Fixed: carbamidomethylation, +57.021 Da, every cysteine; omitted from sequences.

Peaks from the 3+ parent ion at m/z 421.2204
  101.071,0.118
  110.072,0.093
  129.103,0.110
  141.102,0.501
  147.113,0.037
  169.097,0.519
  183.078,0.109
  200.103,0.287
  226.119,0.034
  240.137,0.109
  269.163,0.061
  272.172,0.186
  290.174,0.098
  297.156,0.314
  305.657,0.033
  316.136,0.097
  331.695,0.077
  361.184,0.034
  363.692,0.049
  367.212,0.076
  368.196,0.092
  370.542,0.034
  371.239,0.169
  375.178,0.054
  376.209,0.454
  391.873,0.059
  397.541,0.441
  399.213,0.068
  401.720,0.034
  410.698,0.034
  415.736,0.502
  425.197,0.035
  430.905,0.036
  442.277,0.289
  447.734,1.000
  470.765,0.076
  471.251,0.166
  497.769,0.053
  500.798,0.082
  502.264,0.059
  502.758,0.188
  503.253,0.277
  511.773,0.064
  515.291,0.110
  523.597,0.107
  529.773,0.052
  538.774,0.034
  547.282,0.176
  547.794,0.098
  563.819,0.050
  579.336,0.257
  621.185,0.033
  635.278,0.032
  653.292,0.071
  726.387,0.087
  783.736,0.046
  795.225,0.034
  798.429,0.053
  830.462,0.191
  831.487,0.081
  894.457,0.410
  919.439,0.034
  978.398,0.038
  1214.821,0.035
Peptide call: APAQPAM[+15.9949]HAVPR 0.99
Chemical formula: C54H88N18O15S
Calculated mass: 1260.6397 Da
Precursor mass error: -0.3 ppm
Matched intensity: 69%
Protein: F-box/LRR-repeat protein 18 (FBXL18, Q96ME1)
Protein positions: 435-446
Observed mass: 1260.639 Da
Residues the ladder does not order: P11-R12
Labelled peaks: 272.172 = y2+, 371.239 = y3+, 442.277 = y4+, 579.336 = y5+, 290.174 = y5++, 363.692 = y6++, 399.213 = y7++, 894.457 = y8+, 447.734 = y8++, 511.773 = y9++, 547.282 = y10++, 397.541 = y11+++, 169.097 = b2+, 240.137 = b3+, 368.196 = b4+, 410.698 = b8++, 367.212 = y7-CH4SO++, 830.462 = y8-CH4SO+, 415.736 = y8-CH4SO++, 503.253 = y9-NH3++, 538.774 = y10-NH3++, 141.102 = a2+, 200.103 = internal AQ, 226.119 = internal QP, 297.156 = internal PAQ, 101.071 = imm Q, 110.072 = imm H

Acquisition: Organism of origin: Homo sapiens. Cleaved with trypsin. Note that fragmentation was by HCD.